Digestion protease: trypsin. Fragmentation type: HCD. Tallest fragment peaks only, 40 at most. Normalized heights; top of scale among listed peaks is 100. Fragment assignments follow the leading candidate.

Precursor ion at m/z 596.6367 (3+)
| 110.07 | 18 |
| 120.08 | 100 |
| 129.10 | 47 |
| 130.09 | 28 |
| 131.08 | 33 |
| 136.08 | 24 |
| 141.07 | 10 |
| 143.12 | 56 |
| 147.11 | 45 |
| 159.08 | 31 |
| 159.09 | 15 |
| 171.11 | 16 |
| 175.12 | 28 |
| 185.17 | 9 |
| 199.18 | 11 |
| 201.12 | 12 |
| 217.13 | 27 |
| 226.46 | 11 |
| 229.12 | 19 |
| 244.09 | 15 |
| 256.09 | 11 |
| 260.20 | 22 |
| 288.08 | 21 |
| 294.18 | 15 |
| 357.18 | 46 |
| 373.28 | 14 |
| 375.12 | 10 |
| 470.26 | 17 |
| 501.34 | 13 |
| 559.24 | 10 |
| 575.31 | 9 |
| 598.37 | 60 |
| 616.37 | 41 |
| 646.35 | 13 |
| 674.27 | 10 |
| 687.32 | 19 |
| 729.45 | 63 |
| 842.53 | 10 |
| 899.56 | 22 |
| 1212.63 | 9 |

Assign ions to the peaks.
y1-H2O 129.10 | y1-NH3 130.09 | a2 131.08 | b2-H2O 141.07 | y1 147.11 | b2 159.08 | b3-H2O 256.09 | y2 260.20 | int(DGD) 288.08 | int(IDQ) 357.18 | y3 373.28 | y4 501.34 | b6 559.24 | y5 616.37 | b7 674.27 | y6 729.45 | y7 842.53 | y8 899.56

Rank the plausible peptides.
ASDGDLDNTGIIDQILK
How sure: almost certain, 99%

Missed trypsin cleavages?
Missed cleavages: none.

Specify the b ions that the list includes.
b2, b6 and b7.